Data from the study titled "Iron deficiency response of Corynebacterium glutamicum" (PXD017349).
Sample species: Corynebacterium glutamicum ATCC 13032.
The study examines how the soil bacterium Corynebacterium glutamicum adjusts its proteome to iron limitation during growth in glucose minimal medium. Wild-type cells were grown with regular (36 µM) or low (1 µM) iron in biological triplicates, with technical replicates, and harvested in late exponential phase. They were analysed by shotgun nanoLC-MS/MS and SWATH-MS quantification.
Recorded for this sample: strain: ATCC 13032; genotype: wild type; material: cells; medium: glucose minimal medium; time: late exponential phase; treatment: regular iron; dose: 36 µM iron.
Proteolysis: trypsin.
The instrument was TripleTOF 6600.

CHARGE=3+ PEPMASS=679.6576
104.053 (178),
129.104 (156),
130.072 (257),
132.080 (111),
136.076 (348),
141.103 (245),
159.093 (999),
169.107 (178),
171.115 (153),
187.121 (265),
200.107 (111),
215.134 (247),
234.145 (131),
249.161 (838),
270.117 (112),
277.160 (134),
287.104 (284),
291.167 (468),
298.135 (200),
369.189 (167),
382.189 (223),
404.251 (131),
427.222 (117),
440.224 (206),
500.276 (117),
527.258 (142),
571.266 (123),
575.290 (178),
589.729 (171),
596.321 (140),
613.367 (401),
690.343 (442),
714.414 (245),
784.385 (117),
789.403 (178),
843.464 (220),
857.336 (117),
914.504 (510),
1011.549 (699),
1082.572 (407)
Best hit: TKVEEGGTMEWVDGNIGSK
Conf.: fairly confident
Mods: none | Elemental formula: C86H137N23O32S | Error: -0.5 ppm | Backbone bonds with an ion: 5 of 18 | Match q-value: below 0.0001 | Protein: Predicted membrane components of an uncharacterized iron-regulated ABC-type transporter SufB (Cgl1564, Q8NQ75) | Species: Corynebacterium glutamicum | Observed mass: 2035.951 Da
Fragment assignments:
imm(M): 104.053
imm(W): 159.093
y2: 234.145
y3: 291.167
y4: 404.251
y7: 690.343
b8-H2O: 784.385
y8: 789.403